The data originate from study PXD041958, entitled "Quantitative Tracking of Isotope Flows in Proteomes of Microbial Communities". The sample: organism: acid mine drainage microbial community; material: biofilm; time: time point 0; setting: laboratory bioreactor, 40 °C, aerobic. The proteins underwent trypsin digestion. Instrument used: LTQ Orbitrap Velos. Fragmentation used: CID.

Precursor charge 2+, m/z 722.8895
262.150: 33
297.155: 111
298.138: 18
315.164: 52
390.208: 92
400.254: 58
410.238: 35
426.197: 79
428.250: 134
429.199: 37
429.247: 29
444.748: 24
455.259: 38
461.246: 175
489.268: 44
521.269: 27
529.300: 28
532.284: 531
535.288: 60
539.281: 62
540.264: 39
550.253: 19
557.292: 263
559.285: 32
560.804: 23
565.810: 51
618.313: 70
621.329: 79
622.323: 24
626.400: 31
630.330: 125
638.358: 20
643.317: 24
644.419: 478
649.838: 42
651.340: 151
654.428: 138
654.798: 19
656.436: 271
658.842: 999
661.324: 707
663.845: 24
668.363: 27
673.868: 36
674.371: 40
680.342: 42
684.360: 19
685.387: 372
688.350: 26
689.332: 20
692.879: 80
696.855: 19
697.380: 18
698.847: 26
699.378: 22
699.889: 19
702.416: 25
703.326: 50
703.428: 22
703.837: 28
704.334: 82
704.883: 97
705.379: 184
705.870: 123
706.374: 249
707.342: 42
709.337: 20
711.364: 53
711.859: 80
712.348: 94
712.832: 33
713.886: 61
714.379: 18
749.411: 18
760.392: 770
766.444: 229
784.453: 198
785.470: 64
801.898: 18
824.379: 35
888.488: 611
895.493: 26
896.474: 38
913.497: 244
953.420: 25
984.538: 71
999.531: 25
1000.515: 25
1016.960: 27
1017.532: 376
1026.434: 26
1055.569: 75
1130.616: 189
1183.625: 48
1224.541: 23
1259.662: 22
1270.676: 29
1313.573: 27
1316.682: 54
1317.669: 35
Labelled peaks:
262.150 → y2
297.155 → b3-H2O
298.138 → b3-NH3
315.164 → b3
390.208 → y3
400.254 → a4
410.238 → b4-H2O
428.250 → b4
429.199 → internal GEIE
444.748 → y8²⁺
461.246 → y4
529.300 → a5
532.284 → y5
539.281 → b5-H2O
540.264 → b5-NH3
557.292 → b5
565.810 → y10²⁺
621.329 → y11-H2O²⁺
630.330 → y11²⁺
643.317 → y6-H2O
649.838 → y12-H2O²⁺
658.842 → y12²⁺
661.324 → y6
668.363 → b6-NH3
685.387 → b6
713.886 → p-H2O²⁺
714.379 → p-NH3²⁺
760.392 → y7
766.444 → b7-H2O
784.453 → b7
888.488 → y8
895.493 → b8-H2O
896.474 → b8-NH3
913.497 → b8
984.538 → b9
1017.532 → y9
1055.569 → b10
1130.616 → y10
1183.625 → b11
1259.662 → y11
1316.682 → y12
Best match: KGEIEKVQ[+0.9840]AAQSR
P(correct): 99%
Mods: deamidation on Q8 | Chemical formula: C60H105N19O22 | Matched intensity: 67% | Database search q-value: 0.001 | Observed mass: 1443.764 Da | Order not shown by the fragments: S12-R13